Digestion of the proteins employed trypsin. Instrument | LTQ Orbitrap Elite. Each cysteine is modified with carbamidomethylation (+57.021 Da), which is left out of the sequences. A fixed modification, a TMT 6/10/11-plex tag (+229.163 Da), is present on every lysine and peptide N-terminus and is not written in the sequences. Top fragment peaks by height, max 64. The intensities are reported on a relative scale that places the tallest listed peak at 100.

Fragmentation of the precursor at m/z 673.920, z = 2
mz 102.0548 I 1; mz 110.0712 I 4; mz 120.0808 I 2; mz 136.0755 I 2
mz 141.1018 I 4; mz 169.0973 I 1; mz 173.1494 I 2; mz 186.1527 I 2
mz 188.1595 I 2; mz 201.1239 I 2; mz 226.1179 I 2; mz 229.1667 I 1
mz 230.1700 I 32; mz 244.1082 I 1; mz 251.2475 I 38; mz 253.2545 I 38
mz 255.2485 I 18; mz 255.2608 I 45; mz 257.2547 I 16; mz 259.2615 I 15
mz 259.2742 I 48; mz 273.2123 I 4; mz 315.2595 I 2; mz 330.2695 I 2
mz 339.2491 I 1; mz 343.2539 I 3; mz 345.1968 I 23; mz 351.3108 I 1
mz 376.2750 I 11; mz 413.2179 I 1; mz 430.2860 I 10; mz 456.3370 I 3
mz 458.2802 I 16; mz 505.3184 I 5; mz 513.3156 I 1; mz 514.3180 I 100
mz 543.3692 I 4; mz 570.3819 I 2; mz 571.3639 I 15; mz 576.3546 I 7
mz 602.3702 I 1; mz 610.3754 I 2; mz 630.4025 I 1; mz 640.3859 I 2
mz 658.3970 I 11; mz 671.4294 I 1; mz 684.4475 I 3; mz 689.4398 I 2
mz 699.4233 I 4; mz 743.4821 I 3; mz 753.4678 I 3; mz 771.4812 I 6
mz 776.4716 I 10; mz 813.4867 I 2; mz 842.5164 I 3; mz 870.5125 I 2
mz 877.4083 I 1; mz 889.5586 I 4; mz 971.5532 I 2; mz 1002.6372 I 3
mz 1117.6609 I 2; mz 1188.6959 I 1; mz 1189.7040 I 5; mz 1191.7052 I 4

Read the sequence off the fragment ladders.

The precursor sits at m/z 673.920 with charge 2+, so the neutral mass is 1345.825 Da.

From the C-terminus, the y series, with water plus one proton (19.018) as its origin:
y1 376.2750: +357.2572 = K(+229.16)
y2 505.3184: +129.0434 = E
y3 576.3546: +71.0362 = A
y4 689.4398: +113.0852 = L/I
y5 776.4716: +87.0318 = S
y6 889.5586: +113.0870 = L/I
y7 1002.6372: +113.0786 = L/I
End of the y ladder to MH+: 344.20 = D with the terminal +229.16

Here is the b series, read from the N-terminus and starting from a proton (1.007):
b1 345.1968: +344.1895 = D with the terminal +229.16
b2 458.2802: +113.0834 = L/I
b3 571.3639: +113.0837 = L/I
b4 658.3970: +87.0331 = S
b5 771.4812: +113.0842 = L/I
b6 842.5164: +71.0352 = A
b7 971.5532: +129.0368 = E
MH+ - H2O - last b ion: 357.27 = K(+229.16)

Record: peptide DLISLAEK, matched; mass 1345.822 Da, calculated. The masses do not tell L from I, so that choice is not read from the ladders.

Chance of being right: 99%
Explained peaks:
E immonium	102.05
cleaved tag	230.17
b1+	345.20
y1+	376.28
a2+	430.29
b2+	458.28
y2+	505.32
a3+	543.37
b3+	571.36
y3+	576.35
a4+	630.40
b4-H2O+	640.39
b4+	658.40
y4-H2O+	671.43
y4+	689.44
a5+	743.48
b5-H2O+	753.47
b5+	771.48
y5+	776.47
b6+	842.52
y6+	889.56
b7+	971.55
y7+	1002.64